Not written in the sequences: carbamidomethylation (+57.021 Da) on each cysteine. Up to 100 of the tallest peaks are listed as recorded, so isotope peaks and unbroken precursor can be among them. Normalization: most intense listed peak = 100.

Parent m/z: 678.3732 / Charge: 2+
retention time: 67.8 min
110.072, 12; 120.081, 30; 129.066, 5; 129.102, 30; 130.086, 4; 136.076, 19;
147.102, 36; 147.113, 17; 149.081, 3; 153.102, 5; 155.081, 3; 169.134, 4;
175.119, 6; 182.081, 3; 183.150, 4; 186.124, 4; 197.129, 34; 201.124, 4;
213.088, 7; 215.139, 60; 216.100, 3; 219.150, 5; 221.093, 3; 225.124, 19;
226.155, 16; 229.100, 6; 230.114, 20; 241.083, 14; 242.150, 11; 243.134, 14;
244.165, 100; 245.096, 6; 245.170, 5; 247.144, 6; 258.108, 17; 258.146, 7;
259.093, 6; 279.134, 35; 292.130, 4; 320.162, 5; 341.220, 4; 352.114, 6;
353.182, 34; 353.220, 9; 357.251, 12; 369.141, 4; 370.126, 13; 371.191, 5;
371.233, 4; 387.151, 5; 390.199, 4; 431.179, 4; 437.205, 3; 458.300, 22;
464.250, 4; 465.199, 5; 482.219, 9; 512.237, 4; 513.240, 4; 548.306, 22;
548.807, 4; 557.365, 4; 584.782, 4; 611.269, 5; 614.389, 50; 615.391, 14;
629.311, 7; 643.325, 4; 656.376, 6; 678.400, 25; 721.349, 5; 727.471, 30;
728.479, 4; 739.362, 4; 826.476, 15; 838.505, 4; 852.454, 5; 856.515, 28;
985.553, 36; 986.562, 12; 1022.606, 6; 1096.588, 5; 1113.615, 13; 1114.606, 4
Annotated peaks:
- y1, 147.113
- y2, 244.165
- y3, 357.251
- y4, 458.300
- y5, 557.365
- y6, 614.389
- y7, 727.471
- y8, 856.515
- y9, 985.553
- y10, 1113.615
- b2, 243.134
- b3, 371.191
- y1-H2O, 129.102
- y1-NH3, 130.086
- y2-H2O, 226.155
- y8-H2O, 838.505
- y10-NH3, 1096.588
- y10-H2O++, 548.306
- b2-H2O, 225.124
- b3-H2O, 353.182
- b4-H2O, 482.219
- b5-H2O, 611.269
- a2, 215.139
- int. VT, 201.124
- int. QE-CO, 230.114
- int. EE-H2O, 241.083
- int. LQ, 242.150
- int. QE, 258.108
- int. GVT, 258.146
- int. EE, 259.093
- int. QEE-H2O, 369.141
- int. QEE, 387.151
- y2 iso1, 245.170
- y10-H2O++ iso1, 548.807
- y6 iso1, 615.391
- y7 iso1, 728.479
- y9 iso1, 986.562
ID: ELQEELGVTLPK (confident)
Chemical formula: C60H102N14O21; Explained intensity: 63%; Backbone bonds with an ion: 10 of 11; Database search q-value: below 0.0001; Protein: Nudix hydrolase domain-containing protein (A0A3Q7HQL1); Species: Solanum lycopersicum; Neutral mass: 1354.732 Da

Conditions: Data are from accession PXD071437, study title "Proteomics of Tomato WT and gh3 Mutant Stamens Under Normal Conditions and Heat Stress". The analysed material came from Solanum lycopersicum. Experimental condition: strain: Micro-Tom; material: stamens from 10 mm floral buds. Digestion protease: trypsin. Data were collected on Q Exactive.